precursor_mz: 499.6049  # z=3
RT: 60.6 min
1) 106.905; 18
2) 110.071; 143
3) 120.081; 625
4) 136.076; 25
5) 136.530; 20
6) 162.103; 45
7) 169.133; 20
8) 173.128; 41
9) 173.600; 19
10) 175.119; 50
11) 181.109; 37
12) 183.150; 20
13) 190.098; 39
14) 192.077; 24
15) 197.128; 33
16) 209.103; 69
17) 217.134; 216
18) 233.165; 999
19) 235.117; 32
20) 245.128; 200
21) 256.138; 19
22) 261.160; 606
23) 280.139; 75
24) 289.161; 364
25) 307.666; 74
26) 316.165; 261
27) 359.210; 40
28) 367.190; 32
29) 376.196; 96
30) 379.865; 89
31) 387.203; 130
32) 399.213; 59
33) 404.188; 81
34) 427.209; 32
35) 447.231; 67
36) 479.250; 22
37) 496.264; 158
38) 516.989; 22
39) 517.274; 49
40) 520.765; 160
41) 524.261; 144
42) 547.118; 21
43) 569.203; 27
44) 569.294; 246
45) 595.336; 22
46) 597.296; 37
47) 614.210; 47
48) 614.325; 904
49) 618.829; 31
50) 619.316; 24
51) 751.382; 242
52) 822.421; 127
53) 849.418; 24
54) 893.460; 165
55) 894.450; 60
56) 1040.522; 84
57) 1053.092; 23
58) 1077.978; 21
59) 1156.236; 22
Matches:
1. FLVPFAAHPLDGGR | secure, 99%
Matched intensity: 88%
What each peak is:
233.165,a2
614.325,y6
120.081,imm. F
261.160,b2
289.161,y3
316.165,internal PFA
569.294,y11^2
751.382,y7
217.134,internal PF-CO
245.128,internal PF
893.460,y9
520.765,y10^2
524.261,internal PFAAH
110.071,imm. H
387.203,internal PFAA
822.421,y8
376.196,y7^2
379.865,y11^3
1040.522,y10
404.188,y4
280.139,internal AAH
307.666,y6^2
209.103,internal AH
447.231,y9^2
175.119,y1
517.274,y5
597.296,y6-NH3
181.109,internal AH-CO
197.128,internal VP
235.117,internal HP
367.190,y7-H2O^2
427.209,internal FAAH
618.829,y12^2
169.133,internal VP-CO

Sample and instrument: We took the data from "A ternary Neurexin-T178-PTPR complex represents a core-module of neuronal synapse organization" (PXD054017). Species listed for the study: Mus musculus and Rattus norvegicus. Conditions of this sample: genotype: T178B knockdown (shRNA); treatment: affinity purification with anti-PTPRS; method: Q Exactive HF-X, HCD top25. The digestion used trypsin.